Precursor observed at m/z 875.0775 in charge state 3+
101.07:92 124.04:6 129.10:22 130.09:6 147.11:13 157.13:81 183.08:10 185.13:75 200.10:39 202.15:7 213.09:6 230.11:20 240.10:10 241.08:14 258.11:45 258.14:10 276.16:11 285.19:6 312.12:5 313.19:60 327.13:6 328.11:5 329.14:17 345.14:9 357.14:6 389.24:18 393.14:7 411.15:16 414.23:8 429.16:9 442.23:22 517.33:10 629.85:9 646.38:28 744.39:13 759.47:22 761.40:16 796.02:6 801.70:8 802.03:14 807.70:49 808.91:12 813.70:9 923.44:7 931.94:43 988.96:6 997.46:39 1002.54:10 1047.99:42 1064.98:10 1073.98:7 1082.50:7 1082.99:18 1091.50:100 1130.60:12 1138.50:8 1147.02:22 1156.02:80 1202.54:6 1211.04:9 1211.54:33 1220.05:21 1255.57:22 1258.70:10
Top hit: LAQESTMDMENDKQQLDEKLEK - near certain
Molecular formula: C107H179N29O43S2 | Precursor error: -1.8 ppm | Matched intensity: 83% | From protein: Myosin-8 (MYH8, P13535) | Protein positions: 1064-1085 | Species: Homo sapiens
Matched peaks:
m/z 101.07: immonium Q
m/z 129.10: y1-18
m/z 130.09: y1-17
m/z 147.11: y1
m/z 157.13: a2
m/z 185.13: b2
m/z 200.10: internal AQ
m/z 230.11: internal QE-28
m/z 240.10: internal QE-18
m/z 258.11: internal QE
m/z 258.14: y2-18
m/z 276.16: y2
m/z 285.19: a3
m/z 313.19: b3
m/z 327.13: internal QES-18
m/z 329.14: internal AQE
m/z 345.14: internal QES
m/z 389.24: y3
m/z 414.23: a4
m/z 442.23: b4
m/z 517.33: y4
m/z 629.85: y10^2
m/z 646.38: y5
m/z 744.39: y12^2
m/z 761.40: y6
m/z 808.91: y13^2
m/z 813.70: y20^3
m/z 923.44: y15-17^2
m/z 931.94: y15^2
m/z 997.46: y16^2
m/z 1002.54: y8
m/z 1047.99: y17^2
m/z 1082.50: y18-18^2
m/z 1082.99: y18-17^2
m/z 1091.50: y18^2
m/z 1130.60: y9
m/z 1147.02: y19-18^2
m/z 1156.02: y19^2
m/z 1211.04: y20-18^2
m/z 1211.54: y20-17^2
m/z 1220.05: y20^2
m/z 1255.57: y21^2
m/z 1258.70: y10

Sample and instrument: Material from Homo sapiens was analysed. Enzyme: trypsin. Fragmentation used: HCD.